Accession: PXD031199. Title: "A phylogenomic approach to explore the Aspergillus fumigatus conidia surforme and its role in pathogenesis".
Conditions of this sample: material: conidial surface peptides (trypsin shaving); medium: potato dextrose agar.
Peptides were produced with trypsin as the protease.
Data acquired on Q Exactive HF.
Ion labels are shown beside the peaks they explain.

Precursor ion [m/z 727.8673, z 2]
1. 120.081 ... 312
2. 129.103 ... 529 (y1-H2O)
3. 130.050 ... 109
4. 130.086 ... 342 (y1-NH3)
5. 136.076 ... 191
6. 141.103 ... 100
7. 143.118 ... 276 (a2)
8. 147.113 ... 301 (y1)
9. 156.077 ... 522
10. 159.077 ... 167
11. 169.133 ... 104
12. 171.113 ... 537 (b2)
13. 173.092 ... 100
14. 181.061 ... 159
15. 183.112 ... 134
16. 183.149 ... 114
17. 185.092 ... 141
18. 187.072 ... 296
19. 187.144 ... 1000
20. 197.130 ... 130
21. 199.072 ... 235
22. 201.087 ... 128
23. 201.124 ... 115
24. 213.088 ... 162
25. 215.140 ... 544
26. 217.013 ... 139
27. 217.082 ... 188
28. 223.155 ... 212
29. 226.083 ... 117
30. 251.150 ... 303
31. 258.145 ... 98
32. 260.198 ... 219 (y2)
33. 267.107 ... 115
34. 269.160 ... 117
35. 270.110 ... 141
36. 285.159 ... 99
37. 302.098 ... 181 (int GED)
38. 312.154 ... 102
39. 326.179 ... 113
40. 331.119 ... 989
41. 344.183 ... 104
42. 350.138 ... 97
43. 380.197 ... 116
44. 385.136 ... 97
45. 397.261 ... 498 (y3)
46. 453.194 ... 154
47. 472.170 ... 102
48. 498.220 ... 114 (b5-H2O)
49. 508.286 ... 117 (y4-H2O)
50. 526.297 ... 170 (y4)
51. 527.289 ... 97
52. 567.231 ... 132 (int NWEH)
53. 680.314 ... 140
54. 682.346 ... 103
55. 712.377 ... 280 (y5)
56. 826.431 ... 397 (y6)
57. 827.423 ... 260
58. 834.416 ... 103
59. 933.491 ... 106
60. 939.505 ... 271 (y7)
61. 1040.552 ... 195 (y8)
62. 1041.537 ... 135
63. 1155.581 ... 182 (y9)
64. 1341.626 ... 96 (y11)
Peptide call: LGEDTLNWEHLK (confident, 99%)
Molecular formula: C65H99N17O21 | Specificity: one end was not made by the enzyme